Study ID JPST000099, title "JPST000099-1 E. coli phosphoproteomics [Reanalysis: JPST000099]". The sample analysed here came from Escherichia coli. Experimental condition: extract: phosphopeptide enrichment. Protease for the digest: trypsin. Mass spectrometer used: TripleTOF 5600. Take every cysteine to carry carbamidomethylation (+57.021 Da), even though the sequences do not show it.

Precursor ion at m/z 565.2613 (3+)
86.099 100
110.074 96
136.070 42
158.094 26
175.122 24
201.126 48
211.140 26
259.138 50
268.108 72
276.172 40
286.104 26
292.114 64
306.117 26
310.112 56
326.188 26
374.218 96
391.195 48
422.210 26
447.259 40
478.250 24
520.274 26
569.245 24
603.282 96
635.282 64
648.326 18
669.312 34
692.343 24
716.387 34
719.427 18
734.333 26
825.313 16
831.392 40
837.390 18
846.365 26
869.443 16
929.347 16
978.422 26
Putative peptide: DGHPIDVEDINDQAR (prob. 99%)
Mods: none
Elemental formula: C69H108N22O28
Calculated mass: 1692.7703 Da
Precursor mass error: -4.9 ppm
Bond coverage: 8 of 14
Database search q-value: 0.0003
Species: Escherichia coli
Fragment annotation:
86.099 100 immonium L/I
110.074 96 immonium H
136.070 42 n/a
158.094 26 y1-NH3+
175.122 24 y1+
201.126 48 n/a
211.140 26 n/a
259.138 50 n/a
268.108 72 n/a
276.172 40 n/a
286.104 26 n/a
292.114 64 n/a
306.117 26 n/a
310.112 56 b3+
326.188 26 n/a
374.218 96 y3+
391.195 48 n/a
422.210 26 n/a
447.259 40 n/a
478.250 24 n/a
520.274 26 n/a
569.245 24 n/a
603.282 96 y5+
635.282 64 b6+
648.326 18 n/a
669.312 34 int PIDVED
692.343 24 n/a
716.387 34 n/a
719.427 18 n/a
734.333 26 b7+
825.313 16 n/a
831.392 40 y7+
837.390 18 n/a
846.365 26 n/a
869.443 16 n/a
929.347 16 n/a
978.422 26 b9+